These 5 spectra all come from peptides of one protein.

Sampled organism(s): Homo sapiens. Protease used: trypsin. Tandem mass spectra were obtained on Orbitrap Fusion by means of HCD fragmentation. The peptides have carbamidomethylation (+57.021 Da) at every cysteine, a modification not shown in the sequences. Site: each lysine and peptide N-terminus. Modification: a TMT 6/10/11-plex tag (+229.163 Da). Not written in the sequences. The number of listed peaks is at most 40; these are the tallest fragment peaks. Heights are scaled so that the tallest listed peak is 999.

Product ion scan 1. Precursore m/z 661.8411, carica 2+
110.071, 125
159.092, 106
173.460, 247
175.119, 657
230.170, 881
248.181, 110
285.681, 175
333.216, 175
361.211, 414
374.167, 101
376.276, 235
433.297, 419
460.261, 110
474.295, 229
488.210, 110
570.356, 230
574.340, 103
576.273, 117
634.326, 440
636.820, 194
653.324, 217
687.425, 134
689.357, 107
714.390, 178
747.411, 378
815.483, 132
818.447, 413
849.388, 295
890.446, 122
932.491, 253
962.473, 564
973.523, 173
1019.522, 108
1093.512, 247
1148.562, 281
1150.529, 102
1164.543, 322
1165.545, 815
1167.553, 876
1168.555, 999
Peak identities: 175.119 is y1; 576.273 is y5; 689.357 is y6; 849.388 is y7; 962.473 is y8; 361.211 is b1; 474.295 is b2; 634.326 is b3; 747.411 is b4; 818.447 is b5; 932.491 is b6; 1019.522 is b7; 1148.562 is b8; 374.167 is y3-NH3; 488.210 is y4-NH3; 333.216 is a1; 653.324 is parent-NH3^2; 230.170 is tag ion
Proposed sequence: MLCLANSER - 0.99

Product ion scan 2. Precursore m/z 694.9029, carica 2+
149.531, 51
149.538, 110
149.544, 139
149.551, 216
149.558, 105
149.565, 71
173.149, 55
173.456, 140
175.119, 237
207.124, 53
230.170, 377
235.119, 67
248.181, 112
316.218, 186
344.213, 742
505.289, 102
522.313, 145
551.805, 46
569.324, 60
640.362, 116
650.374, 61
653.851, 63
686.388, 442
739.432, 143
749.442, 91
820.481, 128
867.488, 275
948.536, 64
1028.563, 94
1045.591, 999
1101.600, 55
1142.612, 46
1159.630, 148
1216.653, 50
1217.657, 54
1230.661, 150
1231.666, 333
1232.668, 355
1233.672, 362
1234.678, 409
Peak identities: 175.119 is y1; 522.313 is y4; 650.374 is y5; 749.442 is y6; 820.481 is y7; 948.536 is y8; 1045.591 is y9; 344.213 is b1; 569.324 is b3; 640.362 is b4; 739.432 is b5; 867.488 is b6; 1101.600 is b8; 505.289 is y4-NH3; 1028.563 is y9-NH3; 316.218 is a1; 686.388 is parent-NH3^2; 207.124 is internal PH-CO; 235.119 is internal PH; 230.170 is tag ion
Proposed sequence: NPQAVQPHLR - 0.99

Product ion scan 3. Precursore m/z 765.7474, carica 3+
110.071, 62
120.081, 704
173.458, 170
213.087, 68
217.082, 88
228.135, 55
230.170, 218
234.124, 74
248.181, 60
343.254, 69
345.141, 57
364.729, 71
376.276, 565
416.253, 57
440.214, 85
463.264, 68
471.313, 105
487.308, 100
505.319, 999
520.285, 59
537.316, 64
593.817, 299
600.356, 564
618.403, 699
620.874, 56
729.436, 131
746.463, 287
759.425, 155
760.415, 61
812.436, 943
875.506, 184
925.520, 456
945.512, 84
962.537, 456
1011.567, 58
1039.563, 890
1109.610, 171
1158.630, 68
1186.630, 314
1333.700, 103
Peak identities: 376.276 is y1; 505.319 is y2; 618.403 is y3; 746.463 is y4; 875.506 is y5; 962.537 is y6; 1109.610 is y7; 343.254 is b1; 471.313 is b2; 600.356 is b3; 812.436 is b5; 925.520 is b6; 1039.563 is b7; 1186.630 is b8; 1333.700 is b9; 487.308 is y2-H2O; 729.436 is y4-NH3; 364.729 is y4-H2O^2; 945.512 is y6-NH3; 1011.567 is a7; 1158.630 is a8; 213.087 is internal PD; 217.082 is internal SE; 228.135 is internal IN; 345.141 is internal SEQ; 440.214 is internal PDIN; 120.081 is Imm-F; 230.170 is tag ion
Proposed sequence: LQEPDINFFSEQLEK - 0.99

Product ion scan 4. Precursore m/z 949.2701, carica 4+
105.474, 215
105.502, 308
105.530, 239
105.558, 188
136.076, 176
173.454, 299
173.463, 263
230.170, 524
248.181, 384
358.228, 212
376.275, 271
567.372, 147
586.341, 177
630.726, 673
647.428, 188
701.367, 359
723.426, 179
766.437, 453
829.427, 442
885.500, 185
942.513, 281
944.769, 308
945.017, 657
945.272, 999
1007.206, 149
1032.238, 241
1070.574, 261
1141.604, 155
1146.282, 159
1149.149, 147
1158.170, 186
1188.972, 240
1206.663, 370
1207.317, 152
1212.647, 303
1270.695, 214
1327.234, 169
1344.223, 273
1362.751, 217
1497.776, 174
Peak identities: 376.275 is y1; 647.428 is y4; 567.372 is y6^2; 630.726 is y11^3; 723.426 is y13^3; 1149.149 is y14^2; 766.437 is y14^3; 1206.663 is y15^2; 1270.695 is y16^2; 1327.234 is y17^2; 1362.751 is y18^2; 1146.282 is y24^3; 358.228 is b1; 586.341 is b3; 701.367 is b4; 829.427 is b5; 942.513 is b6; 1070.574 is b7; 1141.604 is b8; 1497.776 is b11; 944.769 is parent-H2O^4; 945.017 is parent-NH3^4; 136.076 is Imm-Y; 230.170 is tag ion; 945.272 is parent-NH3^4+i
Proposed sequence: QVEDQIQALQDEYDKGVNEKESLAK - 0.99

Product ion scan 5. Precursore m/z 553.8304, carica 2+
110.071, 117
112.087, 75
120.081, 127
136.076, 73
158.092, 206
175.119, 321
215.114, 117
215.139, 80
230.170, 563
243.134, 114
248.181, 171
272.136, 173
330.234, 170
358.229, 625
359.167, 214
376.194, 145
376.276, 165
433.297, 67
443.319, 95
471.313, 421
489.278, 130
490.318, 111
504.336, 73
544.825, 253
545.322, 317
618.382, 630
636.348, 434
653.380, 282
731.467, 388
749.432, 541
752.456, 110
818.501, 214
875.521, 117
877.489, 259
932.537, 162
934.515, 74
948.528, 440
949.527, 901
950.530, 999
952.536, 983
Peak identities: 175.119 is y1; 376.194 is y4; 489.278 is y5; 636.348 is y6; 749.432 is y7; 358.229 is b1; 471.313 is b2; 618.382 is b3; 731.467 is b4; 818.501 is b5; 875.521 is b6; 932.537 is b7; 158.092 is y1-NH3; 215.114 is y2-NH3; 272.136 is y3-NH3; 359.167 is y4-NH3; 330.234 is a1; 443.319 is a2; 544.825 is parent-H2O^2; 545.322 is parent-NH3^2; 112.087 is Imm-R-NH3; 120.081 is Imm-F; 230.170 is tag ion
Proposed sequence: QIFISGGR - 0.99

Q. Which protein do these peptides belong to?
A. Dynein axonemal heavy chain 6 (DNAH6, Q9C0G6).